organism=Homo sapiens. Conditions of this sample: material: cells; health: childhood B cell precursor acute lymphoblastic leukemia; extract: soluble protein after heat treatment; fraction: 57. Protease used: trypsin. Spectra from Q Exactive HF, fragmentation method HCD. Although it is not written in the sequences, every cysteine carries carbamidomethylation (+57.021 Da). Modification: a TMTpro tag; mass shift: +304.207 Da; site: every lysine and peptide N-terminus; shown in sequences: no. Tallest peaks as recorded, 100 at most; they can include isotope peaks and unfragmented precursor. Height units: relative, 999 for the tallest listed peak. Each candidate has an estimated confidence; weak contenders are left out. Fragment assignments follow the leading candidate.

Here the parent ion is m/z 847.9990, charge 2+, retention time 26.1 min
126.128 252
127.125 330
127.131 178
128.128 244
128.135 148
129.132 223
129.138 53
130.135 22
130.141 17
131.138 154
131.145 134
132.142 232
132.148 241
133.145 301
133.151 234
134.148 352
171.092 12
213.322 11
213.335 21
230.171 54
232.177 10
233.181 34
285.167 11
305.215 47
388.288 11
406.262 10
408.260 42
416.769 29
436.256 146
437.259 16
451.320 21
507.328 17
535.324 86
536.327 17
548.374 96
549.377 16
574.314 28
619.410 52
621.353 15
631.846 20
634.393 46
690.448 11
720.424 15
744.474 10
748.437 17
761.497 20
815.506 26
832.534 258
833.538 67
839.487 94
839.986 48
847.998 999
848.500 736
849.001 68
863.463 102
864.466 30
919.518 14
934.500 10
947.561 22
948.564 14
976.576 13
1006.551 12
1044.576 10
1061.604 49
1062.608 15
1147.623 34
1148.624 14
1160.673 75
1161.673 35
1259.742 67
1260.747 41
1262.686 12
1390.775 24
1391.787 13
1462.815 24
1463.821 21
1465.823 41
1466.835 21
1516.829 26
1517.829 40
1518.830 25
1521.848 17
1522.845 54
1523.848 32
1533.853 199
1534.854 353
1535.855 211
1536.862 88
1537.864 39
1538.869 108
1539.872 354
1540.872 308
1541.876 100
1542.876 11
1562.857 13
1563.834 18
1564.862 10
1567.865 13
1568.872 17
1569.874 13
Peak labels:
  126.13 reporter
  127.13 reporter
  127.13 reporter
  128.13 reporter
  128.14 reporter
  129.13 reporter
  129.14 reporter
  130.14 reporter
  130.14 reporter
  131.14 reporter
  131.15 reporter
  132.14 reporter
  132.15 reporter
  133.15 reporter
  133.15 reporter
  134.15 reporter
  285.17 internal-AGR
  305.22 tag ion
  408.26 a1
  416.77 y5++
  436.26 b1
  437.26 b1 M+1
  451.32 y1
  507.33 a2
  535.32 b2
  536.33 b2 M+1
  548.37 y2
  549.38 y2 M+1
  574.31 b8++
  634.39 b3
  744.47 y4-NH3
  748.44 b4
  761.50 y4
  815.51 y5-NH3
  832.53 y5
  833.54 y5 M+1
  839.49 precursor-NH3++
  839.99 precursor-NH3++ M+1
  848.00 precursor++
  848.50 precursor++ M+1
  849.00 precursor++ M+2
  863.46 b5
  864.47 b5 M+1
  934.50 b6
  947.56 y6
  948.56 y6 M+1
  1044.58 y7-NH3
  1061.60 y7
  1062.61 y7 M+1
  1147.62 b8
  1148.62 b8 M+1
  1160.67 y8
  1161.67 y8 M+1
  1259.74 y9
  1260.75 y9 M+1
Proposed sequence: MVVNDAGRPK
Reliability: 0.99
Theoretical neutral mass: 1693.9795 Da; Share of listed intensity explained: 72%; Bonds covered: 8 of 9; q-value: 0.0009; Organism: Homo sapiens